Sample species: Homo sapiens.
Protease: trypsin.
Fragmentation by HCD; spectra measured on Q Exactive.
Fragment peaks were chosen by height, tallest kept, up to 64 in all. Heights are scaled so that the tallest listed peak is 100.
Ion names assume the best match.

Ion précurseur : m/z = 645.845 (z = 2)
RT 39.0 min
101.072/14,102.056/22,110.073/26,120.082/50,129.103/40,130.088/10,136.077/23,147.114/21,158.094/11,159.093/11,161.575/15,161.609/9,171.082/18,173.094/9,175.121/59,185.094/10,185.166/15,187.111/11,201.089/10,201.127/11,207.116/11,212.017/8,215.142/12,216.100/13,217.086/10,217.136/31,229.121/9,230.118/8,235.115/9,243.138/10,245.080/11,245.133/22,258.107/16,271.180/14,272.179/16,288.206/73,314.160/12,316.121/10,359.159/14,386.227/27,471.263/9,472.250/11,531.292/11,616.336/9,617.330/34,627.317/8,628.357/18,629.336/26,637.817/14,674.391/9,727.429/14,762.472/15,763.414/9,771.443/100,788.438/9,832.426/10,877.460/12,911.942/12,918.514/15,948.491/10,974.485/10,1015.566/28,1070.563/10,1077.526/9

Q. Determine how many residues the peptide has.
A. Its length is 12 residues.

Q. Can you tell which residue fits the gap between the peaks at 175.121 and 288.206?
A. Here the gap is 113.085, a match for leucine or isoleucine (L/I) with its residue mass of 113.084.

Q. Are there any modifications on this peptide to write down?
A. Modifications to report: none.

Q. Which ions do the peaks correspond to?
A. 120.082 -> F immonium | 158.094 -> y1-17 | 175.121 -> y1 | 271.180 -> y2-17 | 288.206 -> y2 | 386.227 -> y7^2 | 674.391 -> y6 | 771.443 -> y7 | 918.514 -> y8 | 1015.566 -> y9

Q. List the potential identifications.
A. STSPFPTSTPLR
Confidence: firm, 99%
Alternatives: none in contention

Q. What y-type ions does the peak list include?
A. y1, y2, y6, y7, y8 and y9.